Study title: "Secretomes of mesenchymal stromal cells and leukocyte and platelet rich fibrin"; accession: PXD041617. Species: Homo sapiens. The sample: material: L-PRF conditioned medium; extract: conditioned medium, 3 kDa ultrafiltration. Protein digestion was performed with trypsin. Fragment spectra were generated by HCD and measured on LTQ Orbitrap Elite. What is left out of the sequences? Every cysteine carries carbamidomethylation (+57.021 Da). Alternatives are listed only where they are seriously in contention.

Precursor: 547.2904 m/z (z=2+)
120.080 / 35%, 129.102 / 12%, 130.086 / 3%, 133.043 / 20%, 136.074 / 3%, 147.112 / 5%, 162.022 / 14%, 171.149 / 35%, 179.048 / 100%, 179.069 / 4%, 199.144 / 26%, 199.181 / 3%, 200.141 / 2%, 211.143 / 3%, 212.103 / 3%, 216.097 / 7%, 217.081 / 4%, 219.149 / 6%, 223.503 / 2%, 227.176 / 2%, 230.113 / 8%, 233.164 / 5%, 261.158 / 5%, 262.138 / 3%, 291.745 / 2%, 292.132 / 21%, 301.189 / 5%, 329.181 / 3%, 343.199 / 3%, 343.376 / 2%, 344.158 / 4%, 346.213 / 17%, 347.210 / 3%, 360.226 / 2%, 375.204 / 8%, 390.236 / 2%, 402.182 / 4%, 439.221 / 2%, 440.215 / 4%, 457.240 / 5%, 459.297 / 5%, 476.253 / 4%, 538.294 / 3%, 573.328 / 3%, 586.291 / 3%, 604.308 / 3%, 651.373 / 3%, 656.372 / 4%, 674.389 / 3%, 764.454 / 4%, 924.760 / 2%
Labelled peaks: {"179.05": "y1", "292.13": "y2", "199.14": "b2", "346.21": "b3", "459.30": "b4", "674.39": "b6", "402.18": "y3-18", "656.37": "b6-18", "171.15": "a2", "212.10": "int. TQ-18", "216.10": "int. NT", "230.11": "int. TQ", "233.16": "int. FL-28", "261.16": "int. FL", "329.18": "int. LNT", "343.20": "int. TQL", "344.16": "int. NTQ", "360.23": "int. VFL", "375.20": "int. FLN", "457.24": "int. LNTQ", "476.25": "int. FLNT", "120.08": "immonium F", "133.04": "immonium C(cam)"}
Candidates, best first:
#1 VVFLNTQLC (near certain, 99%)
PTMs: only the fixed ones; Precursor mass error: +2.3 ppm; Share of listed intensity explained: 75%; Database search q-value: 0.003; Protein's organism: Homo sapiens